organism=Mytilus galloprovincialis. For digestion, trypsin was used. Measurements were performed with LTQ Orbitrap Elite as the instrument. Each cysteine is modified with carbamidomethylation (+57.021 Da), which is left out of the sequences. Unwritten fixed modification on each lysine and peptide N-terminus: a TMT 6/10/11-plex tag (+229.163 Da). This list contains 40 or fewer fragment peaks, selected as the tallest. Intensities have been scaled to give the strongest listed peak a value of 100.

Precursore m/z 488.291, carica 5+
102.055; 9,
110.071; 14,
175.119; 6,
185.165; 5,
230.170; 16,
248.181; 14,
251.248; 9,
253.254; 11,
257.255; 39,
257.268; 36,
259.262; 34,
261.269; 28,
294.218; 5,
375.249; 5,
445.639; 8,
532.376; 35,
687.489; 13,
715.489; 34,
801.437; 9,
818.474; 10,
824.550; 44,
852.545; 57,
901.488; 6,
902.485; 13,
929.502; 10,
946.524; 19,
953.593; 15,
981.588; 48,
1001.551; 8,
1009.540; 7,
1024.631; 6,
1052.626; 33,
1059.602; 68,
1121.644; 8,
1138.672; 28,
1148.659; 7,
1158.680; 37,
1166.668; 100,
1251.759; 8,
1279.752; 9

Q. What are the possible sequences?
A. {"KQHEANIVLQNGDKR": 0.90}

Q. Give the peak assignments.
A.
b6	1166.67
y7	1059.60
b3	852.55
b4	981.59
a3	824.55
y8	1158.68
y2	532.38
b2	715.49
b5	1052.63
a6	1138.67
y6	946.52
tag ion	230.17
a4	953.59
imm. H	110.07
a2	687.49
y6-NH3	929.50
y5	818.47
b7	1279.75
imm. E	102.06
y5-NH3	801.44
a7	1251.76
b6-H2O	1148.66
y1	175.12
a5	1024.63
b1^2	294.22

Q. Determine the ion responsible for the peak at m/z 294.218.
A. m/z 294.218 is assigned as b1^2, that is, the first residue (K), charge 2+.

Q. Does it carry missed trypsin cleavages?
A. Total missed: 2 (after K1 and K14).

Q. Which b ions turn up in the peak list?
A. b1, b2, b3, b4, b5, b6 and b7.

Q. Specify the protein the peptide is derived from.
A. Vitellinogen open beta-sheet domain-containing protein (MGAL_10B011716, A0A8B6HL13), residues 2468 to 2482 (shared; other genes: 1).